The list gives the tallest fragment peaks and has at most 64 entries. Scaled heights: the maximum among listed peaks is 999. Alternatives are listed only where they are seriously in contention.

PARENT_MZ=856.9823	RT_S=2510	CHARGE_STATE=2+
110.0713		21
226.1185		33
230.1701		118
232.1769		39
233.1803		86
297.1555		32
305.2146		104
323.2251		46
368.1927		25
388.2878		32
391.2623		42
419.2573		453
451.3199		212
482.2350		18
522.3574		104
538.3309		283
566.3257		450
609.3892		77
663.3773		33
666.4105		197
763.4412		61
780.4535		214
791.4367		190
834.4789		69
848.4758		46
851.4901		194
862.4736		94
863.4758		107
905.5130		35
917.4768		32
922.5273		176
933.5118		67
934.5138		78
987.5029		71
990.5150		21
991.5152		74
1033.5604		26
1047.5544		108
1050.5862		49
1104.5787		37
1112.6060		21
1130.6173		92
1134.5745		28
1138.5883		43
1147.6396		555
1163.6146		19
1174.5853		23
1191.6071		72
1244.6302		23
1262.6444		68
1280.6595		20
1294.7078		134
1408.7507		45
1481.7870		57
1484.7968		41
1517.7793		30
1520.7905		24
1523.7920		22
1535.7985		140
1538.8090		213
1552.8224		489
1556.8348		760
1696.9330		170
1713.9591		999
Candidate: (tmtpro)-NFPQAANGSAK(tmtpro)
Conf.: 99%
Next best: none in contention
Modified residues: a TMTpro tag on the N-terminus and a TMTpro tag on K11
Elemental formula: C63[13C]14H123N17[15N]4O22
Matched intensity: 54%
Bonds covered: 10 of 10
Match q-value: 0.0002
Organism: Rattus norvegicus
Order not shown by the fragments: none
Peak assignments:
- 226.1185: PQ internal
- 297.1555: PQA internal
- 305.2146: cleaved tag
- 368.1927: PQAA internal
- 391.2623: a1
- 419.2573: b1
- 451.3199: y1
- 482.2350: PQAAN internal
- 522.3574: y2
- 538.3309: a2
- 566.3257: b2
- 609.3892: y3
- 663.3773: b3
- 666.4105: y4
- 763.4412: a4
- 780.4535: y5
- 791.4367: b4
- 834.4789: a5
- 848.4758: precursor-NH3(2+)
- 851.4901: y6
- 862.4736: b5
- 905.5130: a6
- 922.5273: y7
- 933.5118: b6
- 934.5138: b6 M+1
- 1033.5604: y8-NH3
- 1047.5544: b7
- 1050.5862: y8
- 1104.5787: b8
- 1130.6173: y9-NH3
- 1147.6396: y9
- 1163.6146: a9
- 1174.5853: b9-NH3
- 1191.6071: b9
- 1244.6302: b10-H2O
- 1262.6444: b10
- 1294.7078: y10

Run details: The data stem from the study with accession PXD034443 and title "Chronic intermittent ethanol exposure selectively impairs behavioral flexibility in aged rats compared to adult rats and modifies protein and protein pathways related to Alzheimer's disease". The biological material was derived from Rattus norvegicus. Sample details: material: hippocampus; time: aged (70 weeks old at start); tmt mix: ethanol gavage and water gavage rats; fraction: 8. The peptides result from digestion with trypsin. Run on Q Exactive HF.